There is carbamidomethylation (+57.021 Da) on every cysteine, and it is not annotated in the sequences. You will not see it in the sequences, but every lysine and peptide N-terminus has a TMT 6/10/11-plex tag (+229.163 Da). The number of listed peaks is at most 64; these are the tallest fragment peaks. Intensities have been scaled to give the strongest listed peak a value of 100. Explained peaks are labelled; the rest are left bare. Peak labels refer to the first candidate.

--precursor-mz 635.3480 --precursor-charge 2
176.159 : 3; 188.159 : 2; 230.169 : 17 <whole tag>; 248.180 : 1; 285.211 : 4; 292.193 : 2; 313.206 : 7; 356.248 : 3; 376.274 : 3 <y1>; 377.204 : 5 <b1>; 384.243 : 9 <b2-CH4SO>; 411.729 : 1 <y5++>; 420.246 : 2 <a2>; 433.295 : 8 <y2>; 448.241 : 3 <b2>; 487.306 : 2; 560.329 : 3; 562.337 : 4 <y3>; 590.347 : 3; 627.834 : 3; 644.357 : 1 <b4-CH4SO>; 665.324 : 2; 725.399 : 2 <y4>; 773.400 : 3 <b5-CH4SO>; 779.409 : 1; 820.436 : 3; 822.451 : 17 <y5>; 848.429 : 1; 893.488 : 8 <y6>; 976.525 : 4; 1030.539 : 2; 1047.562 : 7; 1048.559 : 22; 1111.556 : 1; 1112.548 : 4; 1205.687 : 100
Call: M[Oxidation]APYEGK
Probability correct: 0.99
Mods: oxidation on M1 | Bond coverage: 6 of 6 | Order not shown by the fragments: none

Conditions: Source organism: Nematostella vectensis. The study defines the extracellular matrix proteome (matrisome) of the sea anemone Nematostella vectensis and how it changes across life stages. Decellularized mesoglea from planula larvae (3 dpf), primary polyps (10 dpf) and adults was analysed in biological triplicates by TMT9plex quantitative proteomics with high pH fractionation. Recorded for this sample: material: decellularized mesoglea (extracellular matrix). The digest was prepared with trypsin. Measured on Q Exactive.